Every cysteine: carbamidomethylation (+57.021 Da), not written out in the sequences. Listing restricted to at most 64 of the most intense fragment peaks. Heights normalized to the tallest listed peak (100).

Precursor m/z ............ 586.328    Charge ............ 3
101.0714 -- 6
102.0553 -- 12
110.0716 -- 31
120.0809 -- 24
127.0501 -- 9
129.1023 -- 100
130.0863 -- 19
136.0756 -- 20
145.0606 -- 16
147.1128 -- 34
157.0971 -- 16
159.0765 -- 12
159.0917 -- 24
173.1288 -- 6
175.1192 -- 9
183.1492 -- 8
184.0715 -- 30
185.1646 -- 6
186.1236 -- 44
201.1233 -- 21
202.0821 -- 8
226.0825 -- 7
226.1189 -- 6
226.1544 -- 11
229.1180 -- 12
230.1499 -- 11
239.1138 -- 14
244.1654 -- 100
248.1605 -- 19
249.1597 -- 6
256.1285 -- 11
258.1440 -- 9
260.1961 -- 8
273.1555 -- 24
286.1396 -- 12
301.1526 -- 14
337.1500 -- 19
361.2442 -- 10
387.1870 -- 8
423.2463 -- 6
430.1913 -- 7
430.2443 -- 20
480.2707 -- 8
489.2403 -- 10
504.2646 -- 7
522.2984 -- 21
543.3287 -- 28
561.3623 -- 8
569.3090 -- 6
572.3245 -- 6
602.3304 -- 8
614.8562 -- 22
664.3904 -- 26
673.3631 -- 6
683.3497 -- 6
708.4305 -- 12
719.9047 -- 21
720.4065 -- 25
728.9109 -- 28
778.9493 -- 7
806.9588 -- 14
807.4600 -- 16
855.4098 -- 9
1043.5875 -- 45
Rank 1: [+43.0058]-TGVEVGKPTHFTVLTK
Confidence in the match: 99%
Chemical formula: C79H129N21O24; Protein: Filamin-C (FLNC, Q14315); Protein positions: 880-895; Neutral mass: 1755.962 Da; Residues the ladder does not order: G6-K7, P8-T9, T12-V13
Assigned peaks: imm(E) = 102.0553; imm(H) = 110.0716; imm(F) = 120.0809; y1-H2O = 129.1023; y1-NH3 = 130.0863; b1 = 145.0606; y1 = 147.1128; internal-GV = 157.0971; internal-TV-CO = 173.1288; b2-H2O = 184.0715; internal-GK = 186.1236; internal-TV = 201.1233; b2 = 202.0821; internal-KP = 226.1544; internal-VE = 229.1180; y2-H2O = 230.1499; internal-TH = 239.1138; y2 = 248.1605; a3 = 273.1555; internal-GVE = 286.1396; b3 = 301.1526; y3 = 361.2442; y7^2+ = 423.2463; b4 = 430.1913; y9^2+ = 522.2984; y5 = 561.3623; y11^2+ = 614.8562; y12^2+ = 664.3904; internal-PTHFTV = 683.3497; y6 = 708.4305; y13-H2O^2+ = 719.9047; y13-H2O^2+ isotope = 720.4065; y13^2+ = 728.9109; y15^2+ = 806.9588; y15^2+ isotope = 807.4600; y9 = 1043.5875

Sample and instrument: Organism: Homo sapiens. The sample: material: cell line; strain: KURAMOCHI. Proteolytic enzyme: trypsin. Fragmentation by HCD.